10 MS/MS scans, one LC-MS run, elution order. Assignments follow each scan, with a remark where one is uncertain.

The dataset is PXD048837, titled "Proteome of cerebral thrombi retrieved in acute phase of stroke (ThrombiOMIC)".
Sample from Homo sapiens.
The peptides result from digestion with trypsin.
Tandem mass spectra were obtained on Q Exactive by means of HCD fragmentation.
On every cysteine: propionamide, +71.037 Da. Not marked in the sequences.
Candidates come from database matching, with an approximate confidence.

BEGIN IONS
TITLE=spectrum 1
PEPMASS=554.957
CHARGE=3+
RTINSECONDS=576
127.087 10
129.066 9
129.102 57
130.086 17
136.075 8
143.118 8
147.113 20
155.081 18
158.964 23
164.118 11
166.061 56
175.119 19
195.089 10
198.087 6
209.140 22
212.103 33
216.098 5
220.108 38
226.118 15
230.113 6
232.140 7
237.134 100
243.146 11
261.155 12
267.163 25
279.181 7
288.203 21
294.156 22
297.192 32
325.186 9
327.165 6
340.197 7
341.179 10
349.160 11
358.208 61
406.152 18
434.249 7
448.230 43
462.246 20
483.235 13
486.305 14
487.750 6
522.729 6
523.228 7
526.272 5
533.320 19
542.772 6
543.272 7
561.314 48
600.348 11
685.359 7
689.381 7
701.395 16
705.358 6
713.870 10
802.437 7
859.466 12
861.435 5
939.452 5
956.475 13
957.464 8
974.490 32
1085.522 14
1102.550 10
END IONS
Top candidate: VHGPGIQS[Formyl]GTTNKPNK 0.90
Elemental formula: C70H115N23O24; Species: Homo sapiens; Order not fixed by the main ion series: V1-H2, P4-G5
What each peak is: b2 237.134, y3 358.208, y1-H2O 129.102, b6 561.314, b5 448.230, int PN 212.103, y9 974.490, a2 209.140, b3 294.156, y1 147.113, a6 533.320, int GP 155.081, y1-NH3 130.086, y6 701.395, y10-NH3 1085.522, y4 486.305, y9-H2O 956.475, y2 261.155, y8 859.466, y2-H2O 243.146, y5 600.348, int HGPG 349.160, y10 1102.550, y3-NH3 341.179, y14++ 713.870, int GP-CO 127.087, int HG 195.089, int GPGI 325.186, y9-NH3 957.464, b7 689.381, y3-H2O 340.197, y7 802.437, y10-NH3++ 543.272, y13++ 685.359, y10-H2O++ 542.772, int TN-H2O 198.087, y14-NH3++ 705.358, y9++ 487.750, int TN 216.098

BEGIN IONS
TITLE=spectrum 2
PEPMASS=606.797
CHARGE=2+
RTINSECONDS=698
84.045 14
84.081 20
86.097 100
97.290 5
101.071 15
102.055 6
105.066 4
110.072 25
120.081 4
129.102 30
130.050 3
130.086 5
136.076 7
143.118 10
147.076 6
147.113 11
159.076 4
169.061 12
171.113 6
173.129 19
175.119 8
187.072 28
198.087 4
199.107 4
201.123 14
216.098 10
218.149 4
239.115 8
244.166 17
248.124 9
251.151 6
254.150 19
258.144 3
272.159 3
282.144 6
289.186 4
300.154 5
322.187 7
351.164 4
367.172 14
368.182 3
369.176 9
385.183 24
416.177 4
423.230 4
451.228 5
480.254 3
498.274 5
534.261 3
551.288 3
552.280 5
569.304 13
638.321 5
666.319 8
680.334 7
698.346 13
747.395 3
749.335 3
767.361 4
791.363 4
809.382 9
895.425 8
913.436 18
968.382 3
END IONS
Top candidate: EGISQEALHTQ 0.99
Elemental formula: C50H81N15O20; Species: Homo sapiens; Order not fixed by the main ion series: E1-G2, S4-Q5, A7-L8
What each peak is: imm(L/I) 86.097, b2 187.072, imm(H) 110.072, y3 385.183, int IS-CO 173.129, y8 913.436, imm(Q) 101.071, imm(E-H2O) 84.045, y3-H2O 367.172, int IS 201.123, y6 698.346, y5 569.304, b2-H2O 169.061, int SQ 216.098, int GI-CO 143.118, y7-NH3 809.382, b4-H2O 369.176, y2 248.124, y8-H2O 895.425, int HT 239.115, y6-H2O 680.334, int ALH 322.187, b3-H2O 282.144, int LH 251.151, int GI 171.113, a1 102.055, y1 147.076, y5-NH3 552.280, int EALH 451.228, b3 300.154, int SQ-H2O 198.087, int SQEA 416.177, a2 159.076, y5-H2O 551.288, a3 272.159, y1-NH3 130.050, y4-H2O 480.254, int GIS 258.144

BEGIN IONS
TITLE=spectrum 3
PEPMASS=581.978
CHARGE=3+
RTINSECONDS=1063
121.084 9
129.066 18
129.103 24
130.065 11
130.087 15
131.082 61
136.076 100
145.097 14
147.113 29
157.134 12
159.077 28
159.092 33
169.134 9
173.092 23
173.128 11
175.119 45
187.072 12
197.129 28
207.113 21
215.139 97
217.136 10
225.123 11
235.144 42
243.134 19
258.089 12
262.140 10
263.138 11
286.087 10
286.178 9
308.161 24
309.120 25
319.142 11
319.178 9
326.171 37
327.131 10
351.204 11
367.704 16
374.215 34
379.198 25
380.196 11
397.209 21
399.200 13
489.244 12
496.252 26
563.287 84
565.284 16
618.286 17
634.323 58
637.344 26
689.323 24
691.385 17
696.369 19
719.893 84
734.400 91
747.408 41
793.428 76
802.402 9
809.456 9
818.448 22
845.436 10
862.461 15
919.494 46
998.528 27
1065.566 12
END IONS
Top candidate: SAFGNLRPVLAEDAQR 0.99
Elemental formula: C75H122N24O24; Species: Homo sapiens; Order not fixed by the main ion series: S1-A2, N5-R7, P8-V9, A14-Q15
What each peak is: y13++ 719.893, y14++ 793.428, a2 131.082, y1 175.119, y3 374.215, b2 159.077, y9 998.528, y6 689.323, y12++ 691.385, y5 618.286, y4 489.244, int FGN 319.142, y7 802.402

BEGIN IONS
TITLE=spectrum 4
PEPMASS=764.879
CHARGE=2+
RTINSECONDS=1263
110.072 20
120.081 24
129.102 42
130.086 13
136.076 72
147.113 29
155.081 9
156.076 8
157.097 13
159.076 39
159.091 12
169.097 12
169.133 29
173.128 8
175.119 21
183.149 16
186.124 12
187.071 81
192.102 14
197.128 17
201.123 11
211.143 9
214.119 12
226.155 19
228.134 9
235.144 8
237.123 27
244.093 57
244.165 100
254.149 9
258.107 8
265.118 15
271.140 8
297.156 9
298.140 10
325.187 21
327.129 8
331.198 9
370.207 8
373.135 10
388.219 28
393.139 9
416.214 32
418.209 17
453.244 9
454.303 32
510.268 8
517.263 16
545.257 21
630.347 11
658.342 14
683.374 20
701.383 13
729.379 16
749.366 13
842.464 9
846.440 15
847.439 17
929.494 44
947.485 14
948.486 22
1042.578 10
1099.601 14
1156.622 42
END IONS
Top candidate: DAGEGGLS[Formyl]LAIEGPSK 0.30 / DAGEGGLSLAIEGPS[Formyl]K 0.05
The fragments leave the site open.
What each peak is for the first candidate: b2 187.071, b3 244.093, y9 929.494, y1-H2O 129.102, y12 1156.622, a2 159.076, y1 147.113, y4 388.219, y7-H2O 683.374, y5 517.263, y11 1099.601, y7 701.383, y1-NH3 130.086, y6 630.347, y10 1042.578, b4 373.135, y3 331.198, int GGL 228.134, y4-H2O 370.207, int AGE 258.107

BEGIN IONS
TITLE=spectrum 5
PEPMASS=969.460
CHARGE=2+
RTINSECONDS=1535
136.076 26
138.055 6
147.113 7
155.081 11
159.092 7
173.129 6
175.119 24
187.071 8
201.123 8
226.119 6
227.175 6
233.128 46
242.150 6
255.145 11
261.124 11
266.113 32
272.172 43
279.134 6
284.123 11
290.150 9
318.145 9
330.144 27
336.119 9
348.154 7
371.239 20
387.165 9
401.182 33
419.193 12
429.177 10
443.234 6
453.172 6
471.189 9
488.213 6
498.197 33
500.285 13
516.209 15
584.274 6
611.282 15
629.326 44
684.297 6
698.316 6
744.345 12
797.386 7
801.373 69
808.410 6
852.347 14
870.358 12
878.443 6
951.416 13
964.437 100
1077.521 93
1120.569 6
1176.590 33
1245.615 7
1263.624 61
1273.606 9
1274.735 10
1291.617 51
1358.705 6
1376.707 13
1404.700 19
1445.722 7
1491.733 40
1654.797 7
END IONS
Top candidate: EGPYSIS[Formyl]VLYGDEEVPR 0.85
Elemental formula: C86H128N20O31; Species: Homo sapiens; Order not fixed by the main ion series: E1-G2
What each peak is: y8 964.437, y9 1077.521, y7 801.373, y11 1291.617, int PY-CO 233.128, y5 629.326, y2 272.172, y13 1491.733, y10 1176.590, b3-H2O 266.113, int PYS-H2O 330.144, imm(Y) 136.076, y1 175.119, y3 371.239, y12 1404.700, b5-H2O 516.209, y4 500.285, y6 744.345, y2-NH3 255.145, int PY 261.124, int GP 155.081, b3 284.123, b4-H2O 429.177, int GPY 318.145, int YGD 336.119, y11-H2O 1273.606, b2 187.071, int SI 201.123, y14 1654.797, int PYS 348.154, int SI-CO 173.129

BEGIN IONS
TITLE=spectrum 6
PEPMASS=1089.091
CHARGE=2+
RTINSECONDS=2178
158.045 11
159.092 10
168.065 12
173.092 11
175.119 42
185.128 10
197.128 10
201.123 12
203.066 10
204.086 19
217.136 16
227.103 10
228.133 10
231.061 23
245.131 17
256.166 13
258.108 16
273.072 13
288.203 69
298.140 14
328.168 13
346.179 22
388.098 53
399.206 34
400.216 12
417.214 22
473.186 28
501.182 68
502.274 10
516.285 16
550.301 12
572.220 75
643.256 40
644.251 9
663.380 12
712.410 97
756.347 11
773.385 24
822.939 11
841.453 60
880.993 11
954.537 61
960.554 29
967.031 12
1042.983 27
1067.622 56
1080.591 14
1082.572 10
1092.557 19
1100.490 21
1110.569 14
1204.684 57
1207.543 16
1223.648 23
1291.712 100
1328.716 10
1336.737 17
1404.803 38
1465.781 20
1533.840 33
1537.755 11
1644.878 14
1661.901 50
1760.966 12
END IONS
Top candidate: MLTAVQEISHLIEPLANAAR 0.99
Elemental formula: C95H161N27O29S; Species: Homo sapiens; Order not fixed by the main ion series: M1-L2, P14-L15, A16-A19
What each peak is: y12 1291.712, y7 712.410, y9 954.537, y8 841.453, y11 1204.684, y10 1067.622, y15 1661.901, y1 175.119, y13 1404.803, b4-H2O 399.206, y14 1533.840, b7 773.385, b11 1223.648, b4 417.214, b3 346.179, b13 1465.781, b10-H2O 1092.557, b2 245.131, b12 1336.737, a2 217.136, b5 516.285, int QE 258.108, parent-NH3++ 1080.591, y15-NH3 1644.878, b10 1110.569, b3-H2O 328.168, int TAVQ 400.216, y18++ 967.031, y16 1760.966, int IS 201.123, y15-NH3++ 822.939, int TA 173.092, y16++ 880.993, y5 502.274, a10 1082.572, int EP 227.103, int LA 185.128, int VQ 228.133

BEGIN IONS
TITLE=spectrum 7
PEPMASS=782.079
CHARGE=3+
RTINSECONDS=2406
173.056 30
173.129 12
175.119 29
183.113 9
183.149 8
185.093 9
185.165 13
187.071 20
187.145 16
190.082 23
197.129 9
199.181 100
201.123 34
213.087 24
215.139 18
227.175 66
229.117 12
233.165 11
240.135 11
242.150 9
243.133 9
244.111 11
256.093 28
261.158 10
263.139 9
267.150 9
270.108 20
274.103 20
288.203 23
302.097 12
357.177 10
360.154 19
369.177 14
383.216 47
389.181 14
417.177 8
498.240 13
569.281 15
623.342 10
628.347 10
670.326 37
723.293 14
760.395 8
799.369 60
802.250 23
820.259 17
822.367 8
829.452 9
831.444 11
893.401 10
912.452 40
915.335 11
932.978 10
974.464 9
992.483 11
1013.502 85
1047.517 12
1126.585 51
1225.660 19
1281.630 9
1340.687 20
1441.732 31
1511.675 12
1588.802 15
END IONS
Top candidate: LLLGPDFFTDVITIETADHAR 0.99
Elemental formula: C107H166N26O33; Species: Homo sapiens; Order not fixed by the main ion series: L3-F7, H19-A20
What each peak is: a2 199.181, y9 1013.502, b2 227.175, y7 799.369, y10 1126.585, y3 383.216, y8 912.452, y6 670.326, y13 1441.732, y1 175.119, int PD 213.087, int AD 187.071, int GPD 270.108, y12 1340.687, y11 1225.660, int PDF 360.154, int IT 215.139, int IT-CO 187.145, y14 1588.802, y5 569.281, y4 498.240, int IE 243.133, int PD-CO 185.093, int IT-H2O 197.129, int GPDF 417.177

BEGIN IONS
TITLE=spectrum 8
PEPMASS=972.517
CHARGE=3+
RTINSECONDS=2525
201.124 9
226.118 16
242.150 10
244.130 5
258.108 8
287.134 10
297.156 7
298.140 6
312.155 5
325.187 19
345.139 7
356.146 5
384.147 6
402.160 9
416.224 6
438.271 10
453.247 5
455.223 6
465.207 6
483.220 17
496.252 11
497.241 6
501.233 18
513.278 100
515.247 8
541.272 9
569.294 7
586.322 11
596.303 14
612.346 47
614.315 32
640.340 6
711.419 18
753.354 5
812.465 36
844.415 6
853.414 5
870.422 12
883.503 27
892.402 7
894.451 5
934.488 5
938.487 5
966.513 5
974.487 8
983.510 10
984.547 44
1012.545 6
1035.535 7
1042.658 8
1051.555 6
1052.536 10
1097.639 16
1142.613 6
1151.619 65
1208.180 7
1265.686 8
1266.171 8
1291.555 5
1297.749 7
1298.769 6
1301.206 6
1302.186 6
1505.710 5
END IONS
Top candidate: VGSAADIPINISETDLSLLTATVVPPSGR plus a sodium ion in place of a proton (+21.982 Da), site not determined 0.90
Species: Homo sapiens
What each peak is: y5 513.278, y22++ 1151.619, y6 612.346, y10 984.547, y8 812.465, b7 614.315, y9 883.503, int PIN 325.187, b6 501.233, y7 711.419, b6-H2O 483.220, b3-H2O 226.118, y11 1097.639, b7-H2O 596.303, y5-NH3 496.252, a7 586.322, int GSAA 287.134, int IPIN 438.271, int IS 201.124, y24++ 1265.686, int AAD 258.108, y13 1297.749, int SAAD 345.139, b4-H2O 297.156, y22-H2O++ 1142.613, y4 416.224, y25++ 1301.206, b3 244.130, b10 938.487, parent-H2O+++ 966.513, b15 1505.710

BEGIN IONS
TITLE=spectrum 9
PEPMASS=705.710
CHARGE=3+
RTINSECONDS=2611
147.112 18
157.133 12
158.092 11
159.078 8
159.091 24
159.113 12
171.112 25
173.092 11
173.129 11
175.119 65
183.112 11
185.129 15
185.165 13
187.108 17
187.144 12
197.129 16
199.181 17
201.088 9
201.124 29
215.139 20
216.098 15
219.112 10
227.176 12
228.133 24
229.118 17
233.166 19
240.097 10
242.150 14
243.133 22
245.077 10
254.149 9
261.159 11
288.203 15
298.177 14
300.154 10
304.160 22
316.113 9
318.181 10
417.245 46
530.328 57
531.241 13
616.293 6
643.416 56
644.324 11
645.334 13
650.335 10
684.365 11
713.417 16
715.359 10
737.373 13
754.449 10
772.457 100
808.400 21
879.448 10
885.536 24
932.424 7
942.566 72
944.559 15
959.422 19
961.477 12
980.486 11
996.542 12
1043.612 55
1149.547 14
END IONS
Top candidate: VSSQELAEDLTGIEILLER 0.99
Elemental formula: C91H155N23O34; Species: Homo sapiens; Order not fixed by the main ion series: V1-S2, S3-E5, E8-D9
What each peak is: y6 772.457, y8 942.566, y1 175.119, y4 530.328, y5 643.416, y9 1043.612, y3 417.245, int DL-CO 201.124, int GI 171.112, y7 885.536, int EL 243.133, y2 304.160, int LT 215.139, b9 959.422, b2 187.108, int IL-CO 199.181, int DL 229.118, int LT-H2O 197.129, int SQ 216.098, int LA 185.129, b5 531.241, int IL 227.176, a2 159.113, int LT-CO 187.144, int LA-CO 157.133, y1-NH3 158.092, int AE-CO 173.092, b6 644.324, b7 715.359, y6-H2O 754.449, int ED 245.077, int GIE 300.154, int AE 201.088, int AED 316.113, int TG 159.078

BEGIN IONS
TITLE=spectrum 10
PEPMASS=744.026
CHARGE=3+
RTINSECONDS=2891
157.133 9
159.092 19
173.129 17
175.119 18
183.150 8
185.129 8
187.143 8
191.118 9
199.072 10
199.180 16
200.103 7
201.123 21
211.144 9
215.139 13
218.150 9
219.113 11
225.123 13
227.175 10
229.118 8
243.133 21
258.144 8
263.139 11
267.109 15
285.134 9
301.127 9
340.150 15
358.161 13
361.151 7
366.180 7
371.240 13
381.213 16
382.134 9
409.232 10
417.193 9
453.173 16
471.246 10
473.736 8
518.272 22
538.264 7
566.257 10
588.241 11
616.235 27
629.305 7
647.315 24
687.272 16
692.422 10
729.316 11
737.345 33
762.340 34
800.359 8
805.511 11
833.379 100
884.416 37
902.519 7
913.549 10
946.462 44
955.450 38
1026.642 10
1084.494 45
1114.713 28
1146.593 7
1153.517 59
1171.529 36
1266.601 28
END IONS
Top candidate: [Formyl]-ITDLEHFAESLIADEHYAK 0.70 / IT[Formyl]DLEHFAESLIADEHYAK 0.15
The fragments leave the site open.
Species: Homo sapiens
What each peak is for the first candidate: y7 833.379, b10-H2O 1153.517, b9 1084.494, y8 946.462, b8 955.450, b7 884.416, b10 1171.529, y6 762.340, b6 737.345, b11-H2O 1266.601, y5 647.315, y4 518.272, b2 243.133, y2-NH3 201.123, int ADEH 453.173, int LI-CO 199.180, y3 381.213, int EH 267.109, b3-H2O 340.150, b2-H2O 225.123, a2 215.139, b3 358.161, int FA 219.113, int LI 227.175, b4 471.246, int DEH 382.134, y7++ 417.193, int HY 301.127, int HF 285.134, y2 218.150, int IA-CO 157.133, int FA-CO 191.118, int DL 229.118, y8++ 473.736, int IA 185.129, y5-H2O 629.305